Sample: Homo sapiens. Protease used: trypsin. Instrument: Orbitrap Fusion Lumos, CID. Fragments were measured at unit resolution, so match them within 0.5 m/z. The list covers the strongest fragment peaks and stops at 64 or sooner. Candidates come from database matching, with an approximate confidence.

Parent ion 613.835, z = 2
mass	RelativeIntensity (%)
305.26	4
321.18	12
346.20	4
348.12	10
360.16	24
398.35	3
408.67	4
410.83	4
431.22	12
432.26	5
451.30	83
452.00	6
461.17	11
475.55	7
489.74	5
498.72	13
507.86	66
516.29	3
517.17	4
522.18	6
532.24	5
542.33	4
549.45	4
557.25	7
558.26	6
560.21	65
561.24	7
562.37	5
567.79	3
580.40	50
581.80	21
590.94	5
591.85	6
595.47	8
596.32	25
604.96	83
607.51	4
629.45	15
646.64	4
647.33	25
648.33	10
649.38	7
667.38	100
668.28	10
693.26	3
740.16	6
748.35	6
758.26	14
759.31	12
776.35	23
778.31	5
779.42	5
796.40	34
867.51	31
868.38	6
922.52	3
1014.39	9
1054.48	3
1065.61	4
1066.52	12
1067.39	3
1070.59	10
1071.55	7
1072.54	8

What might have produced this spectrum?
LVM(ox)AESEK(tmtpro)
Probability correct: 0.99
Runners-up: none

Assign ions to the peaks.
m/z 360.16: b3
m/z 431.22: b4
m/z 451.30: y1
m/z 498.72: y6-H2O++
m/z 507.86: y6++
m/z 532.24: a5
m/z 542.33: b5-H2O
m/z 557.25: y7++
m/z 560.21: b5
m/z 561.24: b5 13C
m/z 580.40: y2
m/z 604.96: p-H2O++
m/z 647.33: b6
m/z 648.33: b6 13C
m/z 667.38: y3
m/z 668.28: y3 13C
m/z 748.35: a7
m/z 758.26: b7-H2O
m/z 776.35: b7
m/z 778.31: y4-H2O
m/z 779.42: y4-NH3
m/z 796.40: y4
m/z 867.51: y5
m/z 868.38: y5 13C
m/z 1014.39: y6

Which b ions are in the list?
b3, b4, b5, b6 and b7.

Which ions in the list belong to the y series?
y1, y2, y3, y4, y5, y6 and y7.